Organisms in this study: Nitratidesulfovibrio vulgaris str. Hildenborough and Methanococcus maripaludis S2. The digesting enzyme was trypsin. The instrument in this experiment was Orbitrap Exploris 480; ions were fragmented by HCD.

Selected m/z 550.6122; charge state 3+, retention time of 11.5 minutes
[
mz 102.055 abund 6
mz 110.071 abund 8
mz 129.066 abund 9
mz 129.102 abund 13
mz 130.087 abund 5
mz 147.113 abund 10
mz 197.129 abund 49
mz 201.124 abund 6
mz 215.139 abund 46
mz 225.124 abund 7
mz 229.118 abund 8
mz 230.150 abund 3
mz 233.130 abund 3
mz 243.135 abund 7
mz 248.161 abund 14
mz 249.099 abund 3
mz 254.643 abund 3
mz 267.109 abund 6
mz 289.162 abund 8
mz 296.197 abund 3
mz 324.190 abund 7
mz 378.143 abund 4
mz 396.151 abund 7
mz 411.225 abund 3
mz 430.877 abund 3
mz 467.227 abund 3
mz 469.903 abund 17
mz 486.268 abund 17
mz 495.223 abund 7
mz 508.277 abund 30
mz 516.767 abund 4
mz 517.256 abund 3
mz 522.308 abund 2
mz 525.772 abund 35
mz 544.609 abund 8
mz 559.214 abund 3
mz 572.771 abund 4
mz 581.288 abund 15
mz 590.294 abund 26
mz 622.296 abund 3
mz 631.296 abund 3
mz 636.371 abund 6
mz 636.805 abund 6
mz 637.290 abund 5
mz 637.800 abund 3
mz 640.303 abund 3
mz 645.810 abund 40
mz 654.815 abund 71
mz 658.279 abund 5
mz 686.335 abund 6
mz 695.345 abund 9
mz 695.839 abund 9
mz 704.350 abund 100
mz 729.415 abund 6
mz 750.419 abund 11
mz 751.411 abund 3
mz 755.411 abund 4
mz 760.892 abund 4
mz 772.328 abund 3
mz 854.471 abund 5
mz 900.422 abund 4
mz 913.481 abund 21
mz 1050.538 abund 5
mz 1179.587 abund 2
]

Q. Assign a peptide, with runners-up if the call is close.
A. EIVEEHYNKPYTK [secure, 99%]

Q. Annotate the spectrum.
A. 102.06 a1, 110.07 Imm-H, 129.10 y1-H2O, 130.09 y1-NH3, 147.11 y1, 201.12 internal VE-CO, 215.14 a2, 225.12 b2-H2O, 229.12 internal VE, 230.15 y2-H2O, 243.14 b2, 248.16 y2, 249.10 internal EH-H2O, 254.64 y4²⁺, 267.11 internal EH, 324.19 b3-H2O, 378.14 internal EEH-H2O, 396.15 internal EEH, 411.23 y3, 469.90 y11³⁺, 495.22 internal VEEH, 508.28 y4, 516.77 y8-H2O²⁺, 517.26 y8-NH3²⁺, 525.77 y8²⁺, 544.61 precursor-H2O³⁺, 559.21 internal EEHY, 581.29 y9-H2O²⁺, 590.29 y9²⁺, 636.37 y5, 645.81 y10-H2O²⁺, 654.82 y10²⁺, 695.35 y11-H2O²⁺, 695.84 y11-NH3²⁺, 704.35 y11²⁺, 750.42 y6, 760.89 y12²⁺, 913.48 y7, 1050.54 y8, 1179.59 y9